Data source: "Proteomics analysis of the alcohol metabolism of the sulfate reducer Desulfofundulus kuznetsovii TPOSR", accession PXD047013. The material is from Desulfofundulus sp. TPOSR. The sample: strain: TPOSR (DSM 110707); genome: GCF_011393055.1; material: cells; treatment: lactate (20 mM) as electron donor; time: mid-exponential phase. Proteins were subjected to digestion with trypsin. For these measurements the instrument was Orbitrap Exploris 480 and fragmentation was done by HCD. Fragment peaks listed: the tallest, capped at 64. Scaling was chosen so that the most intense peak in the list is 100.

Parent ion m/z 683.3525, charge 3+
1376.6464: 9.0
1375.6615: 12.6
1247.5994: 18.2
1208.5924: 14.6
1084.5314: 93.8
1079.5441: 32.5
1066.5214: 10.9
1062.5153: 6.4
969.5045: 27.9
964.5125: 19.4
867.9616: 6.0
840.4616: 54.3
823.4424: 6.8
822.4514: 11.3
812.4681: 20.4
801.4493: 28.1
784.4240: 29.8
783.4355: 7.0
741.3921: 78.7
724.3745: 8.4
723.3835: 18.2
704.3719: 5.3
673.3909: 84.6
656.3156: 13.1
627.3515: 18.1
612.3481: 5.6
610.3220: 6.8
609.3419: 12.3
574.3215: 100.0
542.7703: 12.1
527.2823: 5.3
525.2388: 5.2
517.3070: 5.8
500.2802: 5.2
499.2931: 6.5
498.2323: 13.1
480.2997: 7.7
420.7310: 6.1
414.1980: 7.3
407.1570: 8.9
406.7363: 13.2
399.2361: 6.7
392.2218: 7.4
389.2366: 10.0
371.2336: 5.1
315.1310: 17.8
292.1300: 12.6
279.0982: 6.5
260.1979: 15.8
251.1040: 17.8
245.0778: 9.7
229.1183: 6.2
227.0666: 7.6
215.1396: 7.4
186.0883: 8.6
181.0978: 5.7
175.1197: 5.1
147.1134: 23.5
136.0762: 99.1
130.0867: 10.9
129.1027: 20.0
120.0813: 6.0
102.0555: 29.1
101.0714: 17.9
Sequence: ELRVENVEDYQVGQEIK [99%]
Chemical formula: C88H142N24O32
Calculated mass: 2047.0222 Da
Precursor error: +6.6 ppm
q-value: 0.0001
Source protein: Large ribosomal subunit protein uL3 (rplC, A0A1M6G7L0)
Order not fixed by the main ion series: E1-R3, V4-E5, G13-Q14
What each peak is: 147.11 y1 +K, 260.20 y2 +I, 389.24 y3 +E, 574.32 y5 +GQ, 673.39 y6 +V, 801.45 y7 +Q, 964.51 y8 +Y, 1079.54 y9 +D, 1208.59 y10 +E, 399.24 b3 +ELR, 627.35 b5 +VE, 741.39 b6 +N, 840.46 b7 +V, 420.73 b7++, 969.50 b8 +E, 1084.53 b9 +D, 542.77 b9++, 1247.60 b10 +Y, 1375.66 b11 +Q, 129.10 y1-H2O, 130.09 y1-NH3, 371.23 y3-H2O, 499.29 y4-H2O, 783.44 y7-H2O, 784.42 y7-NH3, 392.22 y7-H2O++, 1062.52 y9-NH3, 480.30 b4-H2O, 609.34 b5-H2O, 610.32 b5-NH3, 723.38 b6-H2O, 822.45 b7-H2O, 823.44 b7-NH3, 1066.52 b9-H2O, 102.06 a1, 215.14 a2, 812.47 a7, 186.09 internal GQ, 227.07 internal ED-H2O, 229.12 internal VE, 245.08 internal ED, 251.10 internal DY-CO, 279.10 internal DY, 292.13 internal YQ, 315.13 internal GQE, 407.16 internal DYQ, 414.20 internal VGQE, 101.07 imm(Q), 136.08 imm(Y)